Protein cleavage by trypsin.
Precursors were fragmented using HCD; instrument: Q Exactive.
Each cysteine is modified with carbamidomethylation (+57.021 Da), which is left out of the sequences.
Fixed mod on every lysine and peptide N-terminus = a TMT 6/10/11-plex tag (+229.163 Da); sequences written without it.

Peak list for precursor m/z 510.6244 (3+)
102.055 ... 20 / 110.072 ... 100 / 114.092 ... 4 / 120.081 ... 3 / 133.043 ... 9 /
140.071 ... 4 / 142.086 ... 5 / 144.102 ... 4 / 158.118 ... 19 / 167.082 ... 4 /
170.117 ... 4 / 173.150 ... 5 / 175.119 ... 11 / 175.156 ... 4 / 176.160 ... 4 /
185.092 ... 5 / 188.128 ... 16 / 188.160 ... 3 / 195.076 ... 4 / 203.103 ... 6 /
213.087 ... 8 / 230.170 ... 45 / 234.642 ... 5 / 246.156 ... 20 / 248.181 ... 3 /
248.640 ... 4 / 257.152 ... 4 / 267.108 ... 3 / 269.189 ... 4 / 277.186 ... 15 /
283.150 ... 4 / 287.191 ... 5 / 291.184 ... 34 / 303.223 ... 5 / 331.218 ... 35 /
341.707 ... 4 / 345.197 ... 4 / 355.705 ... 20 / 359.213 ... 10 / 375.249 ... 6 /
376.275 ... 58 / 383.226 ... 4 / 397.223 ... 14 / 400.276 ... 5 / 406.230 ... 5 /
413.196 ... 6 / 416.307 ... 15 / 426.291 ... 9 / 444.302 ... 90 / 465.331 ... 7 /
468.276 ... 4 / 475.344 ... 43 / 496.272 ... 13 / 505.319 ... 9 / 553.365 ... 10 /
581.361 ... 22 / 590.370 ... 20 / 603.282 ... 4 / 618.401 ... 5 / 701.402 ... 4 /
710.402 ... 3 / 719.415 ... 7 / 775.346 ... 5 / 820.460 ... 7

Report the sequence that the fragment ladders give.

Precursor at m/z 510.6244 and 3+, hence neutral mass 1528.851 Da.

Stepping through the y ions from the C-terminus, beginning from water plus a proton (19.018):
y1 376.275: +357.257 = K(+229.16)
y2 475.344: +99.069 = V
y3 590.370: +115.026 = D
y4 719.415: +129.045 = E
y5 820.460: +101.045 = T
From the last y ion up to MH+: 709.40 = a stretch of undetermined residues

b series, reading in from the N-terminus, initial value a proton (1.007):
b1 331.218: +330.211 = T with the terminal +229.16
b2 444.302: +113.084 = L/I
b3 581.361: +137.059 = H
b4 710.402: +129.041 = E

Record: peptide TLHETEDVK, matched; mass 1528.850 Da, calculated. Caveat: nothing in these steps tells L from I.

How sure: 99%
Matched peaks:
102.06	imm E
110.07	imm H
230.17	cleaved tag
267.11	int. HE
291.18	b3^2
303.22	a1
331.22	b1
355.71	b4^2
376.28	y1
397.22	b5-H2O^2
406.23	b5^2
416.31	a2
426.29	b2-H2O
444.30	b2
475.34	y2
553.37	a3
581.36	b3
590.37	y3
701.40	y4-H2O
710.40	b4
719.42	y4
820.46	y5